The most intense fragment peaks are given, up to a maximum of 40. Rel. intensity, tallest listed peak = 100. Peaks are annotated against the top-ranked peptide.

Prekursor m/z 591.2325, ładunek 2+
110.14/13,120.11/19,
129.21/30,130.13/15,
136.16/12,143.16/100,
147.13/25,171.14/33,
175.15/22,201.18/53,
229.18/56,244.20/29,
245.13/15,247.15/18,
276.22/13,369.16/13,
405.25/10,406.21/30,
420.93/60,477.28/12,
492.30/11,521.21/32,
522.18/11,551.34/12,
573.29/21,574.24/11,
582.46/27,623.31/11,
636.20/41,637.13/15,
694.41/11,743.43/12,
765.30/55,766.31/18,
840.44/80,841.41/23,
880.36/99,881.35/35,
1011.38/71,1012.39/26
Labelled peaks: 175.15 y1 +R | 406.21 y4 +ACG | 521.21 y5 +D | 636.20 y6 +D | 765.30 y7 +E | 880.36 y8 +D | 1011.38 y9 +M | 171.14 b2 +GI | 143.16 a2 | 582.46 p-H2O 2+ | 522.18 y5 isotope | 637.13 y6 isotope | 766.31 y7 isotope | 881.35 y8 isotope | 1012.39 y9 isotope
Likeliest peptide: GIMDEDDACGR - almost certain
Mods: none; Formula: C44H72N14O20S2; Theoretical neutral mass: 1180.4489 Da; Precursor error: +1.3 ppm; From protein: Junction plakoglobin (Jup, Q02257); Location: 41-51; Measured neutral mass: 1180.450 Da

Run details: The sample was taken from Mus musculus. Recorded for this sample: material: pancreatic cancer cells; genotype: wild type (parental); extract: cell surface biotinylation enrichment. The protease here was trypsin. Instrument: Orbitrap Fusion Lumos; fragmentation: HCD. Fragment masses are of low resolution, good to about 0.5 m/z.